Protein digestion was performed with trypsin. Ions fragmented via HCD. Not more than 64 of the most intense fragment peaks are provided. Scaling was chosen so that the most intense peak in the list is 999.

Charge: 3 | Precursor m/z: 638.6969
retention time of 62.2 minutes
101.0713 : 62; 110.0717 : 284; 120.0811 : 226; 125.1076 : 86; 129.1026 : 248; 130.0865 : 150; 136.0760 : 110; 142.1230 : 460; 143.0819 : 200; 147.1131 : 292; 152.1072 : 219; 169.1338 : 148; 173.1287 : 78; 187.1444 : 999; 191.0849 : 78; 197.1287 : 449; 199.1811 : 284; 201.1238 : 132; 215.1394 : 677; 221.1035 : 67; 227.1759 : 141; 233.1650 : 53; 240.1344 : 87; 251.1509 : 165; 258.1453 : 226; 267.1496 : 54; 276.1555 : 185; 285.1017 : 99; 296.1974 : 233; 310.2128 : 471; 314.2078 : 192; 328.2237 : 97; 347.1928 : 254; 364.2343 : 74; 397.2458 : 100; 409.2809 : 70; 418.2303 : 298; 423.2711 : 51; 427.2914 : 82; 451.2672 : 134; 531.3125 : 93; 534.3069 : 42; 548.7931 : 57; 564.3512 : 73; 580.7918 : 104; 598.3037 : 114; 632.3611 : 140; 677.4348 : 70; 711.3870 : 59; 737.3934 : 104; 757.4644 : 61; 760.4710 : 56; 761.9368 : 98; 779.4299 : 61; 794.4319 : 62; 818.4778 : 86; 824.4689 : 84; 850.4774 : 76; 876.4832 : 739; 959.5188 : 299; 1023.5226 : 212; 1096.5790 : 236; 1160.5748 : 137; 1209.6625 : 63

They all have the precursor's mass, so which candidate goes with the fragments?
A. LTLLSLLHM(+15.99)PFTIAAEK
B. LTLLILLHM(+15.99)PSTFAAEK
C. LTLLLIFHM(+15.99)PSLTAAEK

A, namely LTLLSLLHM(+15.99)PFTIAAEK. Tally of matched b and y ions: 15 for A, 8 for B and 9 for C.

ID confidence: high, 99%
Fragment matches: 187.14 -> a2; 876.48 -> y8; 215.14 -> b2; 310.21 -> b3-H2O; 197.13 -> b2-H2O; 959.52 -> y9-CH4SO; 418.23 -> y4; 147.11 -> y1; 110.07 -> imm H; 199.18 -> int. LL-CO; 347.19 -> y3; 129.10 -> y1-H2O; 1096.58 -> y10-CH4SO; 296.20 -> int. LLS-H2O; 258.15 -> y2-H2O; 120.08 -> imm F; 1023.52 -> y9; 143.08 -> int. AA; 314.21 -> int. LLS; 276.16 -> y2; 251.15 -> int. LH; 130.09 -> y1-NH3; 227.18 -> int. LL; 632.36 -> y6; 1160.57 -> y10; 451.27 -> int. SLLH; 201.12 -> int. LS; 737.39 -> y13²⁺; 580.79 -> y10²⁺; 285.10 -> int. HM(+15.99); 328.22 -> b3; 531.31 -> y5; 818.48 -> y15-CH4SO²⁺; 427.29 -> int. LLSL; 173.13 -> int. LS-CO; 850.48 -> y15²⁺; 364.23 -> int. LLH; 1209.66 -> y11-CH4SO; 779.43 -> y7; 548.79 -> y10-CH4SO²⁺